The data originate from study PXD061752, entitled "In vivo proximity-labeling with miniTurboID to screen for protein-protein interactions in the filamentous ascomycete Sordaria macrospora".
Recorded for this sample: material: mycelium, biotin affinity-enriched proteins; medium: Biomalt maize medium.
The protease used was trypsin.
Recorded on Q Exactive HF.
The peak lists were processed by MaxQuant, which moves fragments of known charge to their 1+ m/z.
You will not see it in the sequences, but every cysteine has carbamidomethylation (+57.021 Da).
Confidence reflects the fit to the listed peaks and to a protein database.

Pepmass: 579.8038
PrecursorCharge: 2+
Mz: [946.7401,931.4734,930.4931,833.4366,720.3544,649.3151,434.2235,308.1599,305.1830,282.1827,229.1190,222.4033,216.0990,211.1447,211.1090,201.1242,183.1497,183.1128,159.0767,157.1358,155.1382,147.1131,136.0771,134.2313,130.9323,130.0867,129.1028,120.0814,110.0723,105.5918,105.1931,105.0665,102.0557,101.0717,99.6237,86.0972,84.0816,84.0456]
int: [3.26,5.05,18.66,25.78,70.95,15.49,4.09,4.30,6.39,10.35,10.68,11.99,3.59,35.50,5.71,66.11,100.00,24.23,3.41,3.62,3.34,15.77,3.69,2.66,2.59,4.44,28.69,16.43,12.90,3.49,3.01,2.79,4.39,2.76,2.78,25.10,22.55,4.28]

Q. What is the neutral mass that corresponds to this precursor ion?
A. 1157.593 Da, which is the difference m/z − 1.00728 multiplied by 2.

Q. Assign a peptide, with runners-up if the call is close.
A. EVPLASQEGTK
Confidence: confident

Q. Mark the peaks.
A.
84.0456 imm E-H2O
84.0816 imm K-NH3
86.0972 imm L/I
101.0717 imm Q
102.0557 a1
129.1028 y1-H2O
130.0867 y1-NH3
147.1131 y1
159.0767 internal AS
183.1497 internal PL-CO
201.1242 a2
211.1090 b2-H2O
211.1447 internal PL
216.0990 internal SQ
229.1190 b2
282.1827 internal PLA
305.1830 y3
308.1599 b3-H2O
434.2235 y4
649.3151 y6
720.3544 y7
833.4366 y8
930.4931 y9

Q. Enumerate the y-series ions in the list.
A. y1, y3, y4, y6, y7, y8 and y9.

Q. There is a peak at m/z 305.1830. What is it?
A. Ion: y3. m/z: 305.1830. Corresponds to the last 3 residues (GTK), charge 1+.

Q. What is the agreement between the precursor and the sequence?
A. Against the calculated m/z of 579.8037, the error is +0.2 ppm.

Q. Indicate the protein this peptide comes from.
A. NADH:ubiquinone oxidoreductase-like 20kDa subunit domain-containing protein (SMACR_06123, A0A8S8ZYS9), residues 64 to 74.